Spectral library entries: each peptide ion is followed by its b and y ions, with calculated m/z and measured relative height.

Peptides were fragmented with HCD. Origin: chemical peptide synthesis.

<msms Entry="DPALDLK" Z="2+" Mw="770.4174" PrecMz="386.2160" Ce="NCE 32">
<mz>147.113 213.087 260.197 284.124 328.703 375.224 397.208 488.308 512.235 559.345 656.398</mz>
<intensity>450 340 999 260 280 280 370 240 50 579 80</intensity>
<label>"y1" "b2" "y2" "b3" "y6(2+)" "y3" "b4" "y4" "b5" "y5" "y6"</label>
</msms>

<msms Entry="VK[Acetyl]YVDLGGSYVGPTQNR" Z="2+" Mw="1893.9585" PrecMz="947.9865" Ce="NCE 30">
<mz>175.119 270.181 289.162 433.245 532.313 615.321 647.340 672.342 760.424 771.411 817.445 934.474 1021.506 1078.528 1124.562 1135.549 1248.633 1363.660 1462.729 1625.792</mz>
<intensity>30 939 50 440 80 160 110 669 30 240 20 160 130 320 20 999 330 529 250 370</intensity>
<label>"y1" "b2" "y2" "b3" "b4" "y5" "b5" "y6" "b6" "y7" "b7" "y8" "y9" "y10" "b10" "y11" "y12" "y13" "y14" "y15"</label>
</msms>

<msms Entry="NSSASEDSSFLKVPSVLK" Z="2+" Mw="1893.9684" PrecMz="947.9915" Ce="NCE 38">
<mz>147.113 202.082 260.197 289.114 359.265 360.151 446.297 447.183 543.350 642.419 770.513 883.598 1030.666 1117.698 1204.730 1319.757 1352.633 1535.832</mz>
<intensity>230 450 300 60 90 50 90 20 999 250 130 70 50 20 50 30 60 20</intensity>
<label>"y1" "b2" "y2" "b3" "y3" "b4" "y4" "b5" "y5" "y6" "y7" "y8" "y9" "y10" "y11" "y12" "b13" "y14"</label>
</msms>

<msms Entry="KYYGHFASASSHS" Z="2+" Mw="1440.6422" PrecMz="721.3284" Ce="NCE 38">
<mz>243.109 292.166 330.141 417.173 455.229 465.707 477.727 488.210 494.218 512.250 513.246 575.242 575.749 646.279 649.309 657.281 668.807 793.348 796.378 867.415 930.406 954.447 987.428 1025.484 1112.516 1150.491 1199.548</mz>
<intensity>999 120 280 200 140 160 50 150 90 120 110 270 70 440 230 80 60 420 100 110 130 70 200 130 100 120 130</intensity>
<label>"y2" "b2" "y3" "y4" "b3" "y9(2+)" "b8(2+)" "y5" "y10(2+)" "b4" "b9(2+)" "y6" "y11(2+)" "y7" "b5" "y12(2+)" "b12(2+)" "y8" "b6" "b7" "y9" "b8" "y10" "b9" "b10" "y11" "b11"</label>
</msms>